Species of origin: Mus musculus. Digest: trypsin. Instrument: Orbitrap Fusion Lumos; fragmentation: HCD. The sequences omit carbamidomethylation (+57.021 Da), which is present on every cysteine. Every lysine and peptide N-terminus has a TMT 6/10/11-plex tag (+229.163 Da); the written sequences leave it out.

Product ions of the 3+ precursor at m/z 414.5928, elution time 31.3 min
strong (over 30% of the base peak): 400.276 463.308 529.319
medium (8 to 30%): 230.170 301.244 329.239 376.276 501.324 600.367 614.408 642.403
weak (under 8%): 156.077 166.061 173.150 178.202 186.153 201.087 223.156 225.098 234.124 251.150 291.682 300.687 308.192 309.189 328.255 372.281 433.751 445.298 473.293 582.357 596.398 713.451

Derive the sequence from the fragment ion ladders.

With a charge of 3+, the precursor at m/z 414.5928 amounts to 1240.757 Da as a neutral molecule.

Starting from water plus a proton (19.018), the y series reads from the C-terminus:
y1 376.276: +357.258 = K(+229.16)
y2 463.308: +87.032 = S
y3 600.367: +137.059 = H
y4 713.451: +113.084 = L/I
Intact peptide (MH+) less the final y ion: 528.31 = a mass that would fit L/I + W, after taking off the terminal +229.16

b series, N-terminal residue first, counted from a proton (1.007):
b1 329.239: +328.232 = V with the terminal +229.16
b2 400.276: +71.037 = A
b3 529.319: +129.043 = E
b4 642.403: +113.084 = L/I
Interval from the last b ion to the full peptide (MH+ less H2O): 581.35 = an unread stretch

The peptide in the match is VAELHSK, at 1240.755 Da by calculation. The ladders do not distinguish L from I.

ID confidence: confident
Annotated peaks:
201.087 → internal AE
223.156 → y2-H2O++
225.098 → internal HS
230.170 → cleaved tag
251.150 → internal LH
291.682 → y3-H2O++
300.687 → y3++
301.244 → a1
329.239 → b1
372.281 → a2
376.276 → y1
400.276 → b2
433.751 → b6++
445.298 → y2-H2O
463.308 → y2
501.324 → a3
529.319 → b3
582.357 → y3-H2O
600.367 → y3
614.408 → a4
642.403 → b4
713.451 → y4